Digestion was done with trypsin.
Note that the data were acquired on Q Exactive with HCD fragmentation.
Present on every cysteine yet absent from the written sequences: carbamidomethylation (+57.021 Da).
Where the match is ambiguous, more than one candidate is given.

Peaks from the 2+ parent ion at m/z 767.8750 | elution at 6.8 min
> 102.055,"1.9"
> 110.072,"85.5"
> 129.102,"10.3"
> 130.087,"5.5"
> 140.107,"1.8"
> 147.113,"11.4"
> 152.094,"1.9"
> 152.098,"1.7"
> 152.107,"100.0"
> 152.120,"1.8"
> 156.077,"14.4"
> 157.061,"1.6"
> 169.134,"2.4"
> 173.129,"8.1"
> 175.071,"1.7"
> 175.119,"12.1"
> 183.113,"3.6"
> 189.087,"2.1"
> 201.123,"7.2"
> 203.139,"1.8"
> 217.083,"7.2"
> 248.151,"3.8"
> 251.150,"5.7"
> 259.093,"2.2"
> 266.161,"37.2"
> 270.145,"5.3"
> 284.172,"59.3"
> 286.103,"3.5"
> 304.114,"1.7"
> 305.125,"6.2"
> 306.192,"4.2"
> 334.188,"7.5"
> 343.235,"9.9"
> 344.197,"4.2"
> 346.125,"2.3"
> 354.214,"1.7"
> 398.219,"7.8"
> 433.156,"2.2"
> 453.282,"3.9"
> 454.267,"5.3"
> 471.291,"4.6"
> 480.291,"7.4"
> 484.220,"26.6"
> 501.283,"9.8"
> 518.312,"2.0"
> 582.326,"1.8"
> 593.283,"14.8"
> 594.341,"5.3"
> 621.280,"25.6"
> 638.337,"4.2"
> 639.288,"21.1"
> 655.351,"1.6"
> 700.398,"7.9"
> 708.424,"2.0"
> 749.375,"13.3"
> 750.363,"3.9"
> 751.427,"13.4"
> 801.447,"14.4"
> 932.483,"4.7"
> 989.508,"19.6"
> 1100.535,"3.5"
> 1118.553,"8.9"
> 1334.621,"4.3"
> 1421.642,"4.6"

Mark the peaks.
102.06 -> immonium E, 129.10 -> y1-H2O, 130.09 -> y1-NH3, 147.11 -> y1, 173.13 -> a2, 183.11 -> b2-H2O, 201.12 -> b2, 270.15 -> b3-H2O, 343.24 -> y2, 453.28 -> y3-H2O, 454.27 -> y3-NH3, 471.29 -> y3, 582.33 -> y4-NH3, 700.40 -> y5, 801.45 -> y6, 932.48 -> y7, 989.51 -> y8, 1100.54 -> y9-H2O, 1118.55 -> y9, 1334.62 -> y11, 1421.64 -> y12

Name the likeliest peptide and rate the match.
{"ISSEEGMTTQQK[+68.0262]K": 0.99}

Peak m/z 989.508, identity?
m/z 989.508 is due to y8, that is, the last 8 residues (GMTTQQKK), charge 1+.